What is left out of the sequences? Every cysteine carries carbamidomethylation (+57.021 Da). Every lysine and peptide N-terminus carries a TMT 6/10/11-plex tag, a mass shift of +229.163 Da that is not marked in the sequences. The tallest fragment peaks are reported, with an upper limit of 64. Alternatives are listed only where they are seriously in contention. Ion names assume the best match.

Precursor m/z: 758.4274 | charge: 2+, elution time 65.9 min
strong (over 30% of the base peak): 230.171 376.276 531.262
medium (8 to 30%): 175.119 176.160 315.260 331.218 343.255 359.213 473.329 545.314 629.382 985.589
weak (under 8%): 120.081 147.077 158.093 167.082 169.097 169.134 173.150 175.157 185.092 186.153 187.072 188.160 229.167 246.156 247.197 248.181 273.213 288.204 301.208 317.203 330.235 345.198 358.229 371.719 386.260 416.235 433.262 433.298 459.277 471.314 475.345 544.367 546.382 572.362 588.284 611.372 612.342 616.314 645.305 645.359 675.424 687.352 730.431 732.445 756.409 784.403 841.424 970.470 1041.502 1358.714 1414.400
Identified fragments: 376.28 y1, 475.35 y2, 546.38 y3, 675.42 y4, 732.45 y5, 985.59 y8, 359.21 b1, 416.24 b2, 531.26 b3, 588.28 b4, 784.40 b6, 841.42 b7, 970.47 b8, 1041.50 b9, 331.22 a1, 756.41 a6, 230.17 whole tag
Interpretation: EGDGPVGEAVK
Match probability: 99%
Calculated monoisotopic mass: 1514.8346 Da | Precursor mass error: +3.7 ppm | Share of listed intensity explained: 57% | Bond coverage: 9 of 10 | Stretches of unproven order: P5-V6

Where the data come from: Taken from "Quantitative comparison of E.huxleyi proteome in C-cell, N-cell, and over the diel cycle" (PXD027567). This one is from Emiliania huxleyi. The peptides result from digestion with trypsin. MS/MS on Q Exactive HF, fragmentation by HCD.